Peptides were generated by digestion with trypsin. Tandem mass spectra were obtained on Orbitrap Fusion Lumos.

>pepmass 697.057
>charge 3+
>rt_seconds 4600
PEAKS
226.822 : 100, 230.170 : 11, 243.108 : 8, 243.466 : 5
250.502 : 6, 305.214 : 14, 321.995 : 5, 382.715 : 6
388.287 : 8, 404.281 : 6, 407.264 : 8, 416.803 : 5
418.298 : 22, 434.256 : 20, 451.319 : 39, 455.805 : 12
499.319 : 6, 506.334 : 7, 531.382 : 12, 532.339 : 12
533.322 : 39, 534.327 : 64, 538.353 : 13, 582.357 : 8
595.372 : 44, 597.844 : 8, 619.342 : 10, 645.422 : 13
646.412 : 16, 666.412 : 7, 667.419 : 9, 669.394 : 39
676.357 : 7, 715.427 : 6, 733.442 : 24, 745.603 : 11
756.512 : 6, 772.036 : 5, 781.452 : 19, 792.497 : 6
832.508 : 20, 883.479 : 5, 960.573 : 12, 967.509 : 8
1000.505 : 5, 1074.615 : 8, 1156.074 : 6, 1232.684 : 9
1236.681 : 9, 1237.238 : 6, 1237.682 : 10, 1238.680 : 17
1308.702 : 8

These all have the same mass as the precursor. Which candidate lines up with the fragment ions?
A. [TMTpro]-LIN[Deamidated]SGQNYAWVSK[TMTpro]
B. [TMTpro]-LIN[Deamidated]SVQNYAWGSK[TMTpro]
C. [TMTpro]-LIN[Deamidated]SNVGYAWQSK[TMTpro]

Option: B; peptide: [TMTpro]-LIN[Deamidated]SVQNYAWGSK[TMTpro].

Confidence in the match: highly likely
Fragment annotation: 305.21 = cleaved tag; 382.72 = y4-NH3(2+); 418.30 = b1; 451.32 = y1; 531.38 = b2; 538.35 = y2; 595.37 = y3; 646.41 = b3; 715.43 = b4-H2O; 733.44 = b4; 781.45 = y4; 832.51 = b5; 960.57 = b6; 1074.62 = b7; 1237.68 = b8; 1308.70 = b9